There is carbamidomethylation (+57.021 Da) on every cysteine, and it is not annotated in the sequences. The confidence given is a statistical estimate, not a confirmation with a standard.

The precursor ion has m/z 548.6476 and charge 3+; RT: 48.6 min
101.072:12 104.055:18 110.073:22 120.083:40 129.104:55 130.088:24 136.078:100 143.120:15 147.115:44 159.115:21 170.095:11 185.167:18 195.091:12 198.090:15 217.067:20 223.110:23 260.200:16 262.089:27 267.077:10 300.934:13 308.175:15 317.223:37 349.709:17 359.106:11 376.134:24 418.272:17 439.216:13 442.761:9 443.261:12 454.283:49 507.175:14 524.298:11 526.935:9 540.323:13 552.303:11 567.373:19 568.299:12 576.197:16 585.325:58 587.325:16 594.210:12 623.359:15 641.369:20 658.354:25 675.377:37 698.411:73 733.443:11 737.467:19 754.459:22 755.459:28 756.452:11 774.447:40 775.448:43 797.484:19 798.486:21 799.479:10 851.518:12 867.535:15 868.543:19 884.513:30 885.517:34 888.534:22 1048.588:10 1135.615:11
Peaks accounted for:
m/z 147.12: y1 +K
m/z 260.20: y2 +I
m/z 737.47: y7
m/z 851.52: y8 +N
m/z 130.09: y1-NH3
m/z 110.07: Imm-H
m/z 120.08: Imm-F
Peptide: DKSTLTFNGIGHIIK (highly likely, 90%)
Modified residues: none
Elemental formula: C74H122N20O22
Precursor error: +10.2 ppm
Intensity explained: 12%
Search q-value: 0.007
Neutral mass: 1642.921 Da
Order not shown by the fragments: D1-F7, G9-I13

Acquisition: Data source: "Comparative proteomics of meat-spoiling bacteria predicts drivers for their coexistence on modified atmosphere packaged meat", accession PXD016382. The sample: material: bacterial cells; medium: meat simulation medium; time: exponential growth phase. Enzymatic digestion was performed using trypsin. The spectra come from Q Exactive HF-X, and fragmentation was by HCD.